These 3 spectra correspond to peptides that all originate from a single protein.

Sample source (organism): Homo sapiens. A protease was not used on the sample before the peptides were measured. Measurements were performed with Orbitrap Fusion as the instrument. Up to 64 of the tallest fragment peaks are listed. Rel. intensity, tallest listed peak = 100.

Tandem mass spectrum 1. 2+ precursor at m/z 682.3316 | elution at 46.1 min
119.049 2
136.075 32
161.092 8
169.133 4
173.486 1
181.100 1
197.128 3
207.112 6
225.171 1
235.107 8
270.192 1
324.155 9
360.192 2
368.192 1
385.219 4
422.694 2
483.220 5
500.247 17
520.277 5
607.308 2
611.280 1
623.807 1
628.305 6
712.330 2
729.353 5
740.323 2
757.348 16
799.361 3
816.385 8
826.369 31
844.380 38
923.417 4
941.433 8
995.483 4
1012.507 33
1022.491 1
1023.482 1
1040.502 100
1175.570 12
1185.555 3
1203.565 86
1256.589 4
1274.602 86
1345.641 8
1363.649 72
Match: RLDDQESPVYAA
Certainty: 0.99
Peak assignments: Y immonium 136.075 | y2 161.092 | int PV-CO 169.133 | int PV 197.128 | int YA-CO 207.112 | int YA 235.107 | b2 270.192 | y3 324.155 | int PVY 360.192 | b3-NH3 368.192 | b3 385.219 | b7^2 422.694 | b4-NH3 483.220 | b4 500.247 | y5 520.277 | y6 607.308 | b5-NH3 611.280 | b5 628.305 | a6 729.353 | b6-NH3 740.323 | b6 757.348 | a7 816.385 | b7-H2O 826.369 | b7 844.380 | b8-H2O 923.417 | b8 941.433 | a9 1012.507 | b9-H2O 1022.491 | b9-NH3 1023.482 | b9 1040.502 | a10 1175.570 | b10-H2O 1185.555 | b10 1203.565 | b11-H2O 1256.589 | b11 1274.602 | parent 1363.649

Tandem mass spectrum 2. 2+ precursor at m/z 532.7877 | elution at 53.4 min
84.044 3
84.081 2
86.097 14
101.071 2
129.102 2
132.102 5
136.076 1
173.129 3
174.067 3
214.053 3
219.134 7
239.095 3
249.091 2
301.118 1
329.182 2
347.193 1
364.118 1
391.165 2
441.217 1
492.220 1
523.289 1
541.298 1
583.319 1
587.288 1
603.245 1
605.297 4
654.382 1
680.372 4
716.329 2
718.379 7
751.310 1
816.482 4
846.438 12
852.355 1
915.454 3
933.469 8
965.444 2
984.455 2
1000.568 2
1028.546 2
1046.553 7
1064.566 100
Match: TM[+15.9949]DKLIQSI
Certainty: 0.99
Peak assignments: Q-NH3 immonium 84.044 | K-NH3 immonium 84.081 | L/I immonium 86.097 | Q immonium 101.071 | y1 132.102 | y2 219.134 | b2 249.091 | y3-H2O 329.182 | y3 347.193 | b3 364.118 | int M[+15.9949]DK 391.165 | b5-CH4SO 541.298 | b5-H2O 587.288 | b5 605.297 | b6-CH4SO 654.382 | b6 718.379 | y7 816.482 | b7 846.438 | b8-H2O 915.454 | b8 933.469 | parent 1064.566

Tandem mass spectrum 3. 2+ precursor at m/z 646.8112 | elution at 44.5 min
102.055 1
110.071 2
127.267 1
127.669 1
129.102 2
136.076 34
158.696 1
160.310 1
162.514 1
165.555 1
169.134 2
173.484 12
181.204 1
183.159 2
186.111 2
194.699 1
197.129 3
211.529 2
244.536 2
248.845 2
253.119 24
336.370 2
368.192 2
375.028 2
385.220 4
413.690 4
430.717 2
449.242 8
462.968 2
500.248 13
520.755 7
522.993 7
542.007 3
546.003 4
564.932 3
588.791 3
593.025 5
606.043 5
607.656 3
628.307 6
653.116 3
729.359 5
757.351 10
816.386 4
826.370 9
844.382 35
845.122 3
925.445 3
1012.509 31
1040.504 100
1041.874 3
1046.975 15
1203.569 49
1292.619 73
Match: RLDDQESPVYA
Certainty: 0.99
Peak assignments: E immonium 102.055 | Y immonium 136.076 | int PV-CO 169.134 | int PV 197.129 | y2 253.119 | b3-NH3 368.192 | b3 385.220 | b7-H2O^2 413.690 | y4 449.242 | b4 500.248 | b9^2 520.755 | b5 628.307 | a6 729.359 | b6 757.351 | a7 816.386 | b7-H2O 826.370 | b7 844.382 | a9 1012.509 | b9 1040.504 | b10 1203.569 | parent 1292.619

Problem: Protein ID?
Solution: Paired amphipathic helix protein Sin3a (SIN3A, Q96ST3).

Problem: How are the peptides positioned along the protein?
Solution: RLDDQESPVYA (4-14), RLDDQESPVYAA (4-15), TMDKLIQSI (996-1004).

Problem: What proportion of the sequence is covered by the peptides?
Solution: Of 1273 residues, they cover 21 (2%).